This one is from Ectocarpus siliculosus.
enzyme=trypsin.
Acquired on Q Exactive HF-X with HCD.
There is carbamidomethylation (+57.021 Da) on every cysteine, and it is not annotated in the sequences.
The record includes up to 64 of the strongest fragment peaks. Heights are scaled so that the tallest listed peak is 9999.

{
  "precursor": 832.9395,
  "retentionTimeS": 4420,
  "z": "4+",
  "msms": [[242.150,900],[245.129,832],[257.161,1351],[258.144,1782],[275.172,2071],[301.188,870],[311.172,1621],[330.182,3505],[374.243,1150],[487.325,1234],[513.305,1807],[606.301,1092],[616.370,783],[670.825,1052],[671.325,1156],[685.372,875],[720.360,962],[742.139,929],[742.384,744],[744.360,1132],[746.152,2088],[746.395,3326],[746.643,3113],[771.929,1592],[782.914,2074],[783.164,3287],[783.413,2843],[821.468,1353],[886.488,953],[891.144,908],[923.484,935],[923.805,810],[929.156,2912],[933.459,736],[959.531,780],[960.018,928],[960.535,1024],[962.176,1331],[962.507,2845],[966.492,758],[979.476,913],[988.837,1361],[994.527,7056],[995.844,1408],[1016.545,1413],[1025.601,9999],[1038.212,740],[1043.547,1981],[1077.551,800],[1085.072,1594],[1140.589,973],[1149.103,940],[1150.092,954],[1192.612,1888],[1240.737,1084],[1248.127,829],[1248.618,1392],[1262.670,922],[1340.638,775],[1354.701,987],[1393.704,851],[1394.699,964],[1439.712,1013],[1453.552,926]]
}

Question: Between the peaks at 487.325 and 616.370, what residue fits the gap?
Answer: The distance between the peaks is 129.045, which fits the residue mass of glutamate (E), 129.043.

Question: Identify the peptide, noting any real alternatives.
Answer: VTFPVNFNIQHNFEVSSQSKPAQIELVQK, probability 99%

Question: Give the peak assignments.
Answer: internal-IQ = 242.150, internal-FP = 245.129, y2-H2O = 257.161, y2-NH3 = 258.144, y2 = 275.172, internal-PVN = 311.172, b3-H2O = 330.182, y3 = 374.243, y4 = 487.325, y9^2 = 513.305, y5 = 616.370, internal-PVNFNI = 685.372, y26^4 = 746.152, y14^2 = 771.929, y27^4 = 782.914, y27^4 iso1 = 783.164, y27^4 iso2 = 783.413, y15^2 = 821.468, y23^3 = 891.144, y24^3 = 929.156, y17^2 = 959.531, y25^3 = 962.176, y25^3 iso1 = 962.507, y26^3 = 994.527, y18^2 = 1016.545, y9 = 1025.601, y27^3 = 1043.547, y19^2 = 1085.072, y20-NH3^2 = 1140.589, y20^2 = 1149.103, b21-NH3^2 = 1192.612, y11 = 1240.737, y22^2 = 1262.670, b12-H2O = 1393.704, b12-NH3 = 1394.699